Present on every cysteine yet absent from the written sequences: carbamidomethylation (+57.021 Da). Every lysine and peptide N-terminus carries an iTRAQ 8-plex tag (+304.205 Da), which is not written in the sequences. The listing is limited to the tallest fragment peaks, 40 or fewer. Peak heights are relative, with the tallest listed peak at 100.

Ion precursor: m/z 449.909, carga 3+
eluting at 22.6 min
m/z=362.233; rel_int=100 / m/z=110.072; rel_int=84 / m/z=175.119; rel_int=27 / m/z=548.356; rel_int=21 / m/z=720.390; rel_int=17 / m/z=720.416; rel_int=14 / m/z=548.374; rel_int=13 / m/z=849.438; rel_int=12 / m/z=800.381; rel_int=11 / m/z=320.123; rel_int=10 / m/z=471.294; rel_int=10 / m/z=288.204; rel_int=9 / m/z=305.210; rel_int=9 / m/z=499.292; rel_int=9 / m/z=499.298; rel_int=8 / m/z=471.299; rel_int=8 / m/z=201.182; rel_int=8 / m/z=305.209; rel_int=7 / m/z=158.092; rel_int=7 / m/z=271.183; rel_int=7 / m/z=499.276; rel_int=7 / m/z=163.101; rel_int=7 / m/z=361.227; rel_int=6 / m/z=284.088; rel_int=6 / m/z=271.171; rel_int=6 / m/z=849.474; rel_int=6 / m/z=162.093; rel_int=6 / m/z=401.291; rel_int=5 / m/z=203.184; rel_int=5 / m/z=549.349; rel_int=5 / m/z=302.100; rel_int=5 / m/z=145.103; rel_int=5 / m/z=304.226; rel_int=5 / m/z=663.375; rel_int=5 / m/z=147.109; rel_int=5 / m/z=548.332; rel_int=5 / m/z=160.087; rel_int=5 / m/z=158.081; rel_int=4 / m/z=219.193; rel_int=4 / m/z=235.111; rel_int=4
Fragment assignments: 175.119 [y1 +R] | 288.204 [y2 +I] | 401.291 [y3 +L] | 548.356 [y4 +F] | 663.375 [y5 +D] | 720.416 [y6 +G] | 849.438 [y7 +E] | 362.233 [b1 +G] | 499.292 [b2 +H] | 800.381 [b5 +EGD] | 158.092 [y1-17] | 271.171 [y2-17] | 471.299 [a2] | 284.088 [int(EGD-18)] | 302.100 [int(EGD)] | 320.123 [int(GDF)] | 110.072 [Imm-H] | 305.210 [whole tag]
Best candidate: GHEGDFLIR
Conf.: near certain
Mods: only the fixed ones
Formula: C53[13C]7H94N17[15N]O17
Theoretical neutral mass: 1346.7250 Da
Matched intensity: 70%
Bonds covered: 8 of 8
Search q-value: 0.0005
From protein: Cytoplasmic protein (NCK1, A0ABI7Z6D3)
Protein positions: 300-308
Species: Felis catus

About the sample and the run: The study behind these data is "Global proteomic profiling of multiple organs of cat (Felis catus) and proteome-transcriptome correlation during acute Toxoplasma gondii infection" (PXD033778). In terms of species, the sample is from Felis catus. Sample details: time: 7 days post-infection. Digested with trypsin. MS instrument: TripleTOF 5600.